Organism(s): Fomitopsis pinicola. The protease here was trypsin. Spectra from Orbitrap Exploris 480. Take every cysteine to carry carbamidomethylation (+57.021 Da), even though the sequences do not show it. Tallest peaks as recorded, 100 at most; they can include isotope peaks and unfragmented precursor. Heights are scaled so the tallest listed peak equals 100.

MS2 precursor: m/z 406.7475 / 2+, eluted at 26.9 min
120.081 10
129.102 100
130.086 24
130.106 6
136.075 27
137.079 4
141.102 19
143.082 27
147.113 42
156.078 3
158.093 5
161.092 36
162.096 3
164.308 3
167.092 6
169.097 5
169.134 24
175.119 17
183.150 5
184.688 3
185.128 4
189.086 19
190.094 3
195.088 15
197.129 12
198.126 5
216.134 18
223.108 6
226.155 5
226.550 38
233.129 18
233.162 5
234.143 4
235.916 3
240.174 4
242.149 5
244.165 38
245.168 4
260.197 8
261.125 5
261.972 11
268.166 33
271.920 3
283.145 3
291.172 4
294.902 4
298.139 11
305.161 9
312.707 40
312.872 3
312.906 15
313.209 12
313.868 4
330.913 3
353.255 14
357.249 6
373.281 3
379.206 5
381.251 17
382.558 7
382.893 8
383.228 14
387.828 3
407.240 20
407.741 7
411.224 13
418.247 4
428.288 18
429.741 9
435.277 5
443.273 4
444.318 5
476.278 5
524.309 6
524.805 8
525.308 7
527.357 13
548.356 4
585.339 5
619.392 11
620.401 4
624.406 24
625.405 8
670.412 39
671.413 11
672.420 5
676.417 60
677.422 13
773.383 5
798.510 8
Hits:
1) STPVALPK 99%
Elemental formula: C37H65N9O11
Error: +0.1 ppm
Explained intensity: 39%
Bonds covered: 6 of 7
Source protein: NADPH--cytochrome P450 reductase (FOMPIDRAFT_159000, S8EQ94)
Order not shown by the fragments: S1-T2
Annotated peaks: [(129.102, "y1-H2O+"), (147.113, "y1+"), (312.707, "y6++"), (244.165, "y2+"), (161.092, "a2+"), (268.166, "internal PVA"), (130.086, "y1-NH3+"), (624.406, "y6+"), (189.086, "b2+"), (428.288, "y4+"), (381.251, "internal PVAL"), (527.357, "y5+"), (313.209, "y6++ isotope"), (625.405, "y6+ isotope"), (357.249, "y3+"), (130.106, "y1-H2O+ isotope"), (226.155, "y2-H2O+"), (245.168, "y2+ isotope"), (162.096, "a2+ isotope")]
Likely interfering peptide: APYSKPEAILK [z=3] - b2+ 169.097, y2+ 260.197, y3+ 373.281, y4+ 444.318, y6+ 670.412, b7+ 773.383, y7+ 798.510